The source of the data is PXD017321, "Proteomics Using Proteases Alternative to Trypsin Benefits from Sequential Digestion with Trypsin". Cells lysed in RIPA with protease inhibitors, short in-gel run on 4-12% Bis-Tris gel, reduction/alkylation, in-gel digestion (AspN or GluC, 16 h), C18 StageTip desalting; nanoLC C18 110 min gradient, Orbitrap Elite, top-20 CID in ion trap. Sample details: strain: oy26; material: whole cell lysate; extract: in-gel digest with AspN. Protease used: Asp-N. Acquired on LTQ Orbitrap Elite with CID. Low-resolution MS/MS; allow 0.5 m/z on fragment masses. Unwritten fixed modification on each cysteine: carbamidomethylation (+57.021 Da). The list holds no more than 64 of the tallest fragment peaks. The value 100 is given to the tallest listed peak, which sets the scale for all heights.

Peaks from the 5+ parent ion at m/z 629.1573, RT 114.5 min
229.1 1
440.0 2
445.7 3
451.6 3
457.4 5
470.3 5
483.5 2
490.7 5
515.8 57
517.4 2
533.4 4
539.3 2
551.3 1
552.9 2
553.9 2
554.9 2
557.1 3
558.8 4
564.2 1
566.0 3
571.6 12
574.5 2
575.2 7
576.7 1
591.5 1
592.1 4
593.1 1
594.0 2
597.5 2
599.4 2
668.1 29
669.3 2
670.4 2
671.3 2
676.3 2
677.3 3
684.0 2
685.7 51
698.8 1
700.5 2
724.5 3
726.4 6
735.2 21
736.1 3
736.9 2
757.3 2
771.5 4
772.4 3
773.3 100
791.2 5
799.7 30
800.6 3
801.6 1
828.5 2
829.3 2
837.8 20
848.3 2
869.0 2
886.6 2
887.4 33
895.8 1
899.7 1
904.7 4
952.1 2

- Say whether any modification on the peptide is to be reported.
  No modification to report.

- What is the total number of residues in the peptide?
  Peptide length = 29 residues.

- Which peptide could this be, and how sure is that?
  DKLLSLTKAGNVEVEPIWATIFAKALEGK (0.99)

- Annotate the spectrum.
  y14^2: 773.3
y14^3: 515.8
y15^2: 837.8
y16^2: 887.4
b4: 470.3
b7: 771.5
b11^2: 571.6
b13^2: 685.7
b14^2: 735.2
b15^2: 799.7
b16^2: 848.3
b17^2: 904.7
y12^2 or y18^3: 668.1

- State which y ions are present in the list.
  y14, y15 and y16.